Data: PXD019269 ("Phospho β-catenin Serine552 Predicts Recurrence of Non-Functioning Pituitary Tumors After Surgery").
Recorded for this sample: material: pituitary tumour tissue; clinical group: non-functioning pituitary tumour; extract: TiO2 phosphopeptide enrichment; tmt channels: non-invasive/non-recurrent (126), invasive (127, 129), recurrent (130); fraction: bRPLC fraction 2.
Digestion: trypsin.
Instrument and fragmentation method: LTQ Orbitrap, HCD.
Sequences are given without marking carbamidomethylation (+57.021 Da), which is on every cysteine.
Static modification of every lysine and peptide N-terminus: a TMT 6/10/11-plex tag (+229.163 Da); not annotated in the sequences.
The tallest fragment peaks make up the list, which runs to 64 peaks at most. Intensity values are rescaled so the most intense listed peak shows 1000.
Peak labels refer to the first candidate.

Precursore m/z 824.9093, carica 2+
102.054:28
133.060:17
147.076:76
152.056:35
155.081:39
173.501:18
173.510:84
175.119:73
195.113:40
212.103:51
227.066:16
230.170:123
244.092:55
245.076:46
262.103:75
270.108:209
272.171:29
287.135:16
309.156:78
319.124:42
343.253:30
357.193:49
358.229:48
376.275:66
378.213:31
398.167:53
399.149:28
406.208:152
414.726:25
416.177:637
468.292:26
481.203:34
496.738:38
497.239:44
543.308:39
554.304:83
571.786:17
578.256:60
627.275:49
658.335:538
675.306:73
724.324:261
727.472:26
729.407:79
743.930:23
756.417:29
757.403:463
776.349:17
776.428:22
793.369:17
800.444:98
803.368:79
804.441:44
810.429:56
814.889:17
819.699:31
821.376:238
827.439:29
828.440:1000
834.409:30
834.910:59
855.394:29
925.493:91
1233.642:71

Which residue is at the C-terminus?
Q, that is, glutamine.

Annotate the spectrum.
147.076 [y1 +Q] | 262.103 [y2 +D] | 319.124 [y3 +G] | 416.177 [y4 +P] | 627.275 [y6 +PN] | 724.324 [y7 +P] | 821.376 [y8 +P] | 358.229 [b1 +Q] | 543.308 [b3 +GQ] | 658.335 [b4 +D] | 757.403 [b5 +V] | 828.440 [b6 +A] | 925.493 [b7 +P] | 1233.642 [b10 +PPN] | 244.092 [y2-H2O] | 245.076 [y2-NH3] | 398.167 [y4-H2O] | 399.149 [y4-NH3] | 803.368 [y8-H2O] | 810.429 [b6-H2O] | 729.407 [a5] | 800.444 [a6] | 155.081 [internal PG] | 195.113 [internal PP] | 212.103 [internal PN] | 270.108 [internal PGD] | 309.156 [internal PPN] | 406.208 [internal PPPN] | 481.203 [internal PNPGD] | 578.256 [internal PPNPGD] | 230.170 [whole tag]

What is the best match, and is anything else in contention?
QGQDVAPPPNPGDQ - 99%

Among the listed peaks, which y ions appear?
y1, y2, y3, y4, y6, y7 and y8.